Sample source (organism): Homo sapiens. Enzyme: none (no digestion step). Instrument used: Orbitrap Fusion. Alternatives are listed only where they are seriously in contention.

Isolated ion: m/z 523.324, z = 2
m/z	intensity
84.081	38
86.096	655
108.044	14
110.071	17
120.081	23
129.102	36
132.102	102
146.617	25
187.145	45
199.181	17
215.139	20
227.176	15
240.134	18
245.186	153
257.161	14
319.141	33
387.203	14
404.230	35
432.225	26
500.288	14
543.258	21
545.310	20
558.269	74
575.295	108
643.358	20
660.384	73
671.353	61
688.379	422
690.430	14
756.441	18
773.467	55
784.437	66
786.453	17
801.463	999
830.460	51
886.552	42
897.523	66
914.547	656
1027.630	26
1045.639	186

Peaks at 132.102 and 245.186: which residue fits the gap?
The separation is 113.084, consistent with leucine or isoleucine (L/I) at residue mass 113.084.

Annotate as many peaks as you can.
84.081 (K-NH3 immonium) | 86.096 (L/I immonium) | 120.081 (F immonium) | 132.102 (y_1) | 227.176 (y_2-H2O) | 240.134 (b_2-NH3) | 245.186 (y_2) | 257.161 (b_2) | 319.141 (int FGN) | 387.203 (b_3-NH3) | 404.230 (b_3) | 432.225 (int FGNI) | 558.269 (b_5-NH3) | 575.295 (b_5) | 660.384 (a_6) | 671.353 (b_6-NH3) | 688.379 (b_6) | 773.467 (a_7) | 784.437 (b_7-NH3) | 801.463 (b_7) | 886.552 (a_8) | 897.523 (b_8-NH3) | 914.547 (b_8) | 1045.639 (precursor)

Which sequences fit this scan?
KQFGNILIL
Confidence: secure, 99%

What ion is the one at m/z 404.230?
The ion observed at m/z 404.230 is b_3. It represents the first 3 residues (KQF), charge 1+.

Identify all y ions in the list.
y1 and y2.